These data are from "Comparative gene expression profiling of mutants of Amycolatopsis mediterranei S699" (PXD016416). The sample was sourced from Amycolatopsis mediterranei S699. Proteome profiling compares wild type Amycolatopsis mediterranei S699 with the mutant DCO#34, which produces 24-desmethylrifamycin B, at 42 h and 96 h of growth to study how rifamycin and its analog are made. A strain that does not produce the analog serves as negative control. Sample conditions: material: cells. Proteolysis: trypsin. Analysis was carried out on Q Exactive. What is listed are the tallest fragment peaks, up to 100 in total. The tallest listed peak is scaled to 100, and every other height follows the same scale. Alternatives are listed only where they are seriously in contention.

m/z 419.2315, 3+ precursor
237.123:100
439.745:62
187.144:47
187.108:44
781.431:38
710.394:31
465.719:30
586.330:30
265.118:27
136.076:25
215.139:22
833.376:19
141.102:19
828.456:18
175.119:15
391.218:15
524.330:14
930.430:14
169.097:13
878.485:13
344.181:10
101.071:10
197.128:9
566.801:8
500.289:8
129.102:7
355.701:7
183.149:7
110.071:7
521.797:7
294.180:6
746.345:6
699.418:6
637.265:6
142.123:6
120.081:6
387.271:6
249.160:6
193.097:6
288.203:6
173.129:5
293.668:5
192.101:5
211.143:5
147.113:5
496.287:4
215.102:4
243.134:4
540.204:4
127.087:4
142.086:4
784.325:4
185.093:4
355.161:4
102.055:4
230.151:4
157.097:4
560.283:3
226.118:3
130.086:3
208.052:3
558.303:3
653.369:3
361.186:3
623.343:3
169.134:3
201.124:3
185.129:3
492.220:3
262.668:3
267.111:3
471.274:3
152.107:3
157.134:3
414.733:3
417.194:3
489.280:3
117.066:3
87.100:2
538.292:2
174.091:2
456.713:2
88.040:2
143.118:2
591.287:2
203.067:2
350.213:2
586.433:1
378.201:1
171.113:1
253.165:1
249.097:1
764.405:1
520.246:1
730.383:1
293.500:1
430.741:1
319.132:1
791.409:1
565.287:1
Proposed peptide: TYLPAGEHVLR, probability 99%
Mods: none
Formula: C57H90N16O16
Monoisotopic mass: 1254.6721 Da
Precursor mass error: +0.5 ppm
Protein match: Uracil-DNA glycosylase (ung, A0A9R0NTB0)
Organism: Amycolatopsis mediterranei
Fragment ions: imm. E at 102.055, imm. H at 110.071, imm. Y at 136.076, int. PA-CO at 141.102, int. PA at 169.097, y1 at 175.119, int. LP-CO at 183.149, int. LP at 211.143, int. PAG at 226.118, a2 at 237.123, int. EH-H2O at 249.097, y4++ at 262.668, b2 at 265.118, int. EH at 267.111, y2 at 288.203, y8+++ at 293.500, int. PAGE at 355.161, y6++ at 355.701, b3 at 378.201, y3 at 387.271, y7++ at 391.218, y8-H2O++ at 430.741, y8++ at 439.745, int. PAGEH at 492.220, y9++ at 496.287, y4 at 524.330, int. PAGEHV at 591.287, y5 at 653.369, y6 at 710.394, y7-NH3 at 764.405, y7 at 781.431, y8 at 878.485
Probable co-eluting peptide: LTLPSGEHEFK, 3+, precursor 419.89. Ions: y1 at 147.113, b2 at 215.139, y2 at 294.180, y4 at 560.283, y6 at 746.345, y7 at 833.376, y8 at 930.430